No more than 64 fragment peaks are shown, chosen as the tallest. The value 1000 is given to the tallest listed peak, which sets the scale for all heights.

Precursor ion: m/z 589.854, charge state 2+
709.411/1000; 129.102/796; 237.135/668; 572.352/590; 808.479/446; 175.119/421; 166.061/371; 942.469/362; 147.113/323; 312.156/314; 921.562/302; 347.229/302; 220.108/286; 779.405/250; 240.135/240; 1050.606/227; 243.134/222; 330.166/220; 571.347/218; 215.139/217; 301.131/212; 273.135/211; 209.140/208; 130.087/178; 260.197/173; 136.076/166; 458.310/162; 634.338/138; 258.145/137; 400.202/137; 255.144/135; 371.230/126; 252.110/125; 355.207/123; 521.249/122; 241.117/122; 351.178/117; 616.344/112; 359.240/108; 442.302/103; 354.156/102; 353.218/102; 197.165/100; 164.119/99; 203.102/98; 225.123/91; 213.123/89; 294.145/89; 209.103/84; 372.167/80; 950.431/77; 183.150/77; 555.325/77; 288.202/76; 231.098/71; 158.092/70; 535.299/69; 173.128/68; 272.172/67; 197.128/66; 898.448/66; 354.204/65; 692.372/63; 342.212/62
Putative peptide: KELVHNVALR (confidence 99%)
Formula: C52H91N17O14
Calculated monoisotopic mass: 1177.6931 Da
Cleavages seen: 9 of 9
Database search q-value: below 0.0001
Taxon: Proteus mirabilis
Observed mass: 1177.693 Da
Assignments: 158.092 -> y1-NH3+ | 175.119 -> y1+ | 240.135 -> b2-H2O+ | 241.117 -> b2-NH3+ | 258.145 -> b2+ | 288.202 -> y2+ | 342.212 -> y3-NH3+ | 351.178 -> internal VHN | 353.218 -> b3-H2O+ | 354.204 -> b3-NH3+ | 355.207 -> y6++ | 359.240 -> y3+ | 371.230 -> b3+ | 458.310 -> y4+ | 555.325 -> y5-NH3+ | 572.352 -> y5+ | 709.411 -> y6+ | 808.479 -> y7+ | 921.562 -> y8+ | 1050.606 -> y9+

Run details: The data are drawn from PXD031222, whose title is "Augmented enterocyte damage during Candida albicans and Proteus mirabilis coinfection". The study covers Candida albicans and Proteus mirabilis HI4320. Experimental condition: strain: HI4320; medium: KBM cell culture medium; treatment: none (unconditioned medium); time: 5 h. Proteins were subjected to digestion with trypsin. Measured on Q Exactive HF.